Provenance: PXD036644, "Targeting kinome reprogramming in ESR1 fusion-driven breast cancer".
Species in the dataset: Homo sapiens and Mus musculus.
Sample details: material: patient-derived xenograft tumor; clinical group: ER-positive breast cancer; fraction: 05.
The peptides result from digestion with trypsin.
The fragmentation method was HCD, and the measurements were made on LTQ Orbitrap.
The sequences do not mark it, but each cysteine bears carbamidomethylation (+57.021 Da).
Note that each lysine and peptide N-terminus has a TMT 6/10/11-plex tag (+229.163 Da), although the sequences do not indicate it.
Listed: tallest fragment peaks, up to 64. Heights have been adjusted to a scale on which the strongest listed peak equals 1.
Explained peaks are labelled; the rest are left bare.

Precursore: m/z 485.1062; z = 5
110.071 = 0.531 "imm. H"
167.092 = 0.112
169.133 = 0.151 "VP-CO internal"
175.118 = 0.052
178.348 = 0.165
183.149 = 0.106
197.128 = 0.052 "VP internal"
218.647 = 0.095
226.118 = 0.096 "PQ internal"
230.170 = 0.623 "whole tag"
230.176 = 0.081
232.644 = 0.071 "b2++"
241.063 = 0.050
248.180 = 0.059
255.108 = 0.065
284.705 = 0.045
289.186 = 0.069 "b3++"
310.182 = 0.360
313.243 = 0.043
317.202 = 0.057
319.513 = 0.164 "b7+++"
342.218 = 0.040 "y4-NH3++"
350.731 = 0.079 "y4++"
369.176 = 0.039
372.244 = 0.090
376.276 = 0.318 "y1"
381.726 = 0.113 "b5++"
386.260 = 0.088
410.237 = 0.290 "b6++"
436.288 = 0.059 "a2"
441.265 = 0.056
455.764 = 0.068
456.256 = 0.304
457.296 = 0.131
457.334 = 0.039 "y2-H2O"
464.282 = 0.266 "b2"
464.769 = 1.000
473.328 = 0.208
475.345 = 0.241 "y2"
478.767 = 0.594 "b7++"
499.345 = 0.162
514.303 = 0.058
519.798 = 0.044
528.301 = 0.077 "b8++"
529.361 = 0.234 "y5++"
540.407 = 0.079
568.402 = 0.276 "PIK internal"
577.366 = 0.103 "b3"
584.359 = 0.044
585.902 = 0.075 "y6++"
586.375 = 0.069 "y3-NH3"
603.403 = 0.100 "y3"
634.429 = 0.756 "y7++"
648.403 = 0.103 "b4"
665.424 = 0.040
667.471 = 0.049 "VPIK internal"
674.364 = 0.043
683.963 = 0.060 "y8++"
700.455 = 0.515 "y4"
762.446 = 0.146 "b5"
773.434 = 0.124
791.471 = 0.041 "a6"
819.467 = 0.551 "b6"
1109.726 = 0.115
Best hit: PHLANGHVVPIKPQVK
Estimated probability: 99%
Also possible: none found
Molecular formula: C104[13C]12H192N27[15N]3O25
Intensity explained: 64%
Bond coverage: 14 of 15
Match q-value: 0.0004
From protein: Mitotic interactor and substrate of PLK1 (MISP, Q8IVT2)
Organism: Homo sapiens